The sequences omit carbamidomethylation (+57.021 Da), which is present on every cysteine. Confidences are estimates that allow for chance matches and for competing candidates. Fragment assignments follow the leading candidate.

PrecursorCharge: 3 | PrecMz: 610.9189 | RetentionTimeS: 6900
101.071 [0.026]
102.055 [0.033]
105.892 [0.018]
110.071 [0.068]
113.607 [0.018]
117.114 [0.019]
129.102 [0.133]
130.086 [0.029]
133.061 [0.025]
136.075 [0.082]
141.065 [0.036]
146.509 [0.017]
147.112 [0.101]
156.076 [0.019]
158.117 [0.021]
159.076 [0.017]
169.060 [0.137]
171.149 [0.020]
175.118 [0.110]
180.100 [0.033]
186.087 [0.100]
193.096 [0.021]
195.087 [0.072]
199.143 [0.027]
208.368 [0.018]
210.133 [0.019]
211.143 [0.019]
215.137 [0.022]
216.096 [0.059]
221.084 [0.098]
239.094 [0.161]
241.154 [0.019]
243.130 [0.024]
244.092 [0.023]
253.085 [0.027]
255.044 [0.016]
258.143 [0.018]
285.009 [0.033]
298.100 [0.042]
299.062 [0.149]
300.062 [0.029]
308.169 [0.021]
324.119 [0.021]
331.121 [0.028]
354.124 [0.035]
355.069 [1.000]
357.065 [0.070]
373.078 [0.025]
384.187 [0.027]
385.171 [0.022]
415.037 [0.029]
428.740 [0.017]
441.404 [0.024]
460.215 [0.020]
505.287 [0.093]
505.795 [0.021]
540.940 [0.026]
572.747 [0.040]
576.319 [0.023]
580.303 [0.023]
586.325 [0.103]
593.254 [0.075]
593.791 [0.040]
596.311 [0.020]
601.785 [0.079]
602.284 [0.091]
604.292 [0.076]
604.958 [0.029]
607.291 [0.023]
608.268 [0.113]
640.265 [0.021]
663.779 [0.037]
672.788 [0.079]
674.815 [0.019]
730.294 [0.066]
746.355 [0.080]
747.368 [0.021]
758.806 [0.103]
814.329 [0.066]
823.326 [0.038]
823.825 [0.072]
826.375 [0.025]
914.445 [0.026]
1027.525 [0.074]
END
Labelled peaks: {"175.118": "y1", "586.325": "y5", "746.355": "y6", "572.747": "y9 2+", "608.268": "y10 2+", "672.788": "y11 2+", "730.294": "y12 2+", "758.806": "y13 2+", "823.326": "y14 2+", "186.087": "b2", "663.779": "y11-H2O 2+", "814.329": "y14-H2O 2+", "169.060": "b2-NH3", "298.100": "b3-NH3", "102.055": "E immonium", "110.071": "H immonium", "823.825": "y14 2+ isotope"}
Ranked matches: {"ANQ(deam)GDEACTHCPINSR": "98%"}
Modified residues: deamidation on Q3
Chemical formula: C70H111N25O29S2
Explained intensity: 26%
Cleavages seen: 9 of 15
Protein's organism: Homo sapiens
Order taken from the database: A1-N2, C8-H10, P12-S15

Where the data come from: The sample was taken from Homo sapiens. Experimental condition: extract: multidrug inhibitor bead kinase enrichment; method: 2 m monolithic silica-C18 column, Q Exactive. Proteins were subjected to digestion with trypsin. MS2 fragmentation method: HCD.